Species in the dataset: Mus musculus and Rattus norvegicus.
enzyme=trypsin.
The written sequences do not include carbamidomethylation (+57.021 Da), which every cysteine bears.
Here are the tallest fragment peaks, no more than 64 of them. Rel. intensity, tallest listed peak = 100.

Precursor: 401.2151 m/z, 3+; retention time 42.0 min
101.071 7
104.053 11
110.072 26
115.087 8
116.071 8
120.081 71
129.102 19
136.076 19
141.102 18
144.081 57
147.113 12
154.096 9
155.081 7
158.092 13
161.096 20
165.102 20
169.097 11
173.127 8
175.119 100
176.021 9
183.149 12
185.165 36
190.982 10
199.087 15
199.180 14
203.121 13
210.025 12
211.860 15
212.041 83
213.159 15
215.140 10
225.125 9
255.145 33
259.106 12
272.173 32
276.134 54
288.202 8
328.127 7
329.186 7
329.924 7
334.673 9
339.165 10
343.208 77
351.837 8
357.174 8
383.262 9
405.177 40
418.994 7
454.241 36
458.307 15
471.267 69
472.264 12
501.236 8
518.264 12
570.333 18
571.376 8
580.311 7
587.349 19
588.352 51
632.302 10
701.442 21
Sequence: FQELNVQAPR
How sure: very strong
Modified residues: none | Chemical formula: C53H84N16O16 | Calculated mass: 1200.6251 Da | Mass error: -1.4 ppm | Explained intensity: 49% | Measured neutral mass: 1200.623 Da | Residues whose order the peaks leave open: F1-Q2
Peaks accounted for: {"175.119": "y1", "343.208": "y3", "120.081": "imm F", "471.267": "y4", "276.134": "b2", "405.177": "b3", "454.241": "y4-17", "255.145": "y2-17", "272.173": "y2", "570.333": "y5", "141.102": "int AP-28", "158.092": "y1-17", "518.264": "b4", "259.106": "b2-17", "169.097": "int AP", "632.302": "b5", "339.165": "int ELN-18", "357.174": "int ELN", "501.236": "b4-17", "101.071": "imm Q"}